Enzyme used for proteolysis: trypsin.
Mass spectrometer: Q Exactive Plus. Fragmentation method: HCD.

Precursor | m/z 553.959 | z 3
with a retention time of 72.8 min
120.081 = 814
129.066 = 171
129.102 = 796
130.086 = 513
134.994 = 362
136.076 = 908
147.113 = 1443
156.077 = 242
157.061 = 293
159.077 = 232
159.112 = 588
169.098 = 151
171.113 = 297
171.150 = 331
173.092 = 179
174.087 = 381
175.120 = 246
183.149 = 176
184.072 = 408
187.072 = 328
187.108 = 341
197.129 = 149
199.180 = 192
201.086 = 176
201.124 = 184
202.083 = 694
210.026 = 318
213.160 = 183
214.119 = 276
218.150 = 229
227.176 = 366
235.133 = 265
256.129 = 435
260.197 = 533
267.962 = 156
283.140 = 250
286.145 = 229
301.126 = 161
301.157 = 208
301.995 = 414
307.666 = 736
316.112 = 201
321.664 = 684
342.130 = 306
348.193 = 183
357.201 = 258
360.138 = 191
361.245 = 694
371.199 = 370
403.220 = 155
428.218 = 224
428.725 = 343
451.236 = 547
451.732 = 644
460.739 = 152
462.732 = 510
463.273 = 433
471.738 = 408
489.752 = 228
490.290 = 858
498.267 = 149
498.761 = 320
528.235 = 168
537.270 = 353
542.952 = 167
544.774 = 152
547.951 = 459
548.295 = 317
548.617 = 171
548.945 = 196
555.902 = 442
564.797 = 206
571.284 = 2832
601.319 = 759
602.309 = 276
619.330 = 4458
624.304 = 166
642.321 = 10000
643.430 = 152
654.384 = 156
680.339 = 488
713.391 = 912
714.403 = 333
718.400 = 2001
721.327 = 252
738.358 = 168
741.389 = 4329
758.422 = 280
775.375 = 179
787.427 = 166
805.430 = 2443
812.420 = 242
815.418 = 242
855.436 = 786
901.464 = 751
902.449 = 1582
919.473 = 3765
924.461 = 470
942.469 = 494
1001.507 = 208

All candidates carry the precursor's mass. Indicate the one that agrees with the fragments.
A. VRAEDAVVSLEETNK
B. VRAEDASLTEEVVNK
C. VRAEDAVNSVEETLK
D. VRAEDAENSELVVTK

Best fit: C
Matched b and y ions per candidate: 8 for A, 5 for B, 19 for C and 5 for D.

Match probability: 99%
Matched peaks: y1 +K 147.11, y2 +L 260.20, y3 +T 361.25, y4 +E 490.29, y5 +E 619.33, y6 +V 718.40, y7 +S 805.43, y7²⁺ 403.22, y8 +N 919.47, b5 571.28, b5²⁺ 286.15, b6 +A 642.32, b6²⁺ 321.66, b7 +V 741.39, b7²⁺ 371.20, b8 +N 855.44, b8²⁺ 428.22, b9 +S 942.47, b9²⁺ 471.74, y1-H2O 129.10, y1-NH3 130.09, y5-H2O 601.32, y5-NH3 602.31, y7-H2O 787.43, y8-H2O 901.46, y8-NH3 902.45, y8-H2O²⁺ 451.24, y8-NH3²⁺ 451.73, y9-NH3 1001.51, b2-NH3²⁺ 120.08, b6-H2O 624.30, b9-H2O 924.46, b9-H2O²⁺ 462.73, a7 713.39, precursor-H2O³⁺ 547.95, int(DA-CO) 159.08, int(SV-CO) 159.11, int(SV-H2O) 169.10, int(AV) 171.11, int(AE-CO) 173.09, int(NS-CO) 174.09, int(NS-H2O) 184.07, int(DA) 187.07, int(SV) 187.11, int(AE) 201.09, int(NS) 202.08, int(VN) 214.12, int(AED) 316.11, int(EET-H2O) 342.13, int(EET) 360.14